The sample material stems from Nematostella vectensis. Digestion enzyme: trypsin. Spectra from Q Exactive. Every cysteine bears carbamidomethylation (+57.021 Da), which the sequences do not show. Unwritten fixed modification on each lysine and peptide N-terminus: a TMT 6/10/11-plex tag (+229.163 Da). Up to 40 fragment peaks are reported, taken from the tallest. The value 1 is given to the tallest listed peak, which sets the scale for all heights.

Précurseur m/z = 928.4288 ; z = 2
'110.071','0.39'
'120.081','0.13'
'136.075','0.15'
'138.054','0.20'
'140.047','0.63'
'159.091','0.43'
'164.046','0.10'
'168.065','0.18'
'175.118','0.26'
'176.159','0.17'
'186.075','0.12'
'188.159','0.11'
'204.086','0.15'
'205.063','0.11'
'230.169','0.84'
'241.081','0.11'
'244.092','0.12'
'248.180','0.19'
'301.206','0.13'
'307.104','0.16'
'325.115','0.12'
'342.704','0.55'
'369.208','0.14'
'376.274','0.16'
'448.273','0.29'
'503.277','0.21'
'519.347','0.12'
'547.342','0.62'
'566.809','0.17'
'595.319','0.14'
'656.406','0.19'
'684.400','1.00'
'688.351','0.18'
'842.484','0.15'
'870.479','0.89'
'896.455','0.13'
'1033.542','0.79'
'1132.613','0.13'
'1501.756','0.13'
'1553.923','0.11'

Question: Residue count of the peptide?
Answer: The peptide has 14 residues.

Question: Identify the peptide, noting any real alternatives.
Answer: AFVHWYVGEGM[Oxidation]EEG
Confidence: 0.99

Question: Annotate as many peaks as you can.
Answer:
301.21: b1+
448.27: b2+
547.34: b3+
684.40: b4+
870.48: b5+
1033.54: b6+
1132.61: b7+
566.81: b7++
595.32: b8++
688.35: b10++
519.35: a3+
656.41: a4+
842.48: a5+
205.06: int GM[Oxidation]
244.09: int GEG
110.07: imm(H)
120.08: imm(F)
136.08: imm(Y)
159.09: imm(W)
230.17: cleaved tag